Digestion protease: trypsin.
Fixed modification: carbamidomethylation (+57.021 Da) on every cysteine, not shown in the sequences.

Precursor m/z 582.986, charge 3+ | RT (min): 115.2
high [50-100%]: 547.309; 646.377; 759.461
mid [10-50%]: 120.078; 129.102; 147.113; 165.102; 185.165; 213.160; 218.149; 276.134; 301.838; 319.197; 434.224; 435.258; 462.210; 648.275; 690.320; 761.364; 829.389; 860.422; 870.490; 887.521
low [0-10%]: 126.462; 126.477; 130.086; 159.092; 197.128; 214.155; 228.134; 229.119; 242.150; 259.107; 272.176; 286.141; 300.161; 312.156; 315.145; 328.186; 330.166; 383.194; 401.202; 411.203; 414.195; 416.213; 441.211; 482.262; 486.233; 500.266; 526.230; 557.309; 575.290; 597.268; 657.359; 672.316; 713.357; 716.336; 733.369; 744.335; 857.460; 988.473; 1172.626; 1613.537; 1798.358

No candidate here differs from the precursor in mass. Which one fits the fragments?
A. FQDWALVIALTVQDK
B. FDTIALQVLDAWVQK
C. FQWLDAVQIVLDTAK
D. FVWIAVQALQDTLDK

FQWLDAVQIVLDTAK, option C.

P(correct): 0.99
Fragment assignments: y1-H2O+ (129.102), y1-NH3+ (130.086), y1+ (147.113), imm. W (159.092), int. IV-CO (185.165), int. IV (213.160), int. QI-CO (214.155), y2+ (218.149), int. VQ (228.134), int. LD (229.119), int. QI (242.150), b2-NH3+ (259.107), b2+ (276.134), int. DAV (286.141), int. LDT-H2O (312.156), int. QW (315.145), y3+ (319.197), int. VLD (328.186), int. LDT (330.166), int. LDTA (401.202), int. DAVQ (414.195), y4-H2O+ (416.213), y4+ (434.224), y8-H2O++ (435.258), b3+ (462.210), int. WLDA (486.233), y5+ (547.309), b4+ (575.290), y6+ (646.377), b5-H2O+ (672.316), b5+ (690.320), a6+ (733.369), b6-NH3+ (744.335), y7+ (759.461), b6+ (761.364), b7+ (860.422), y8-NH3+ (870.490), y8+ (887.521), b8+ (988.473)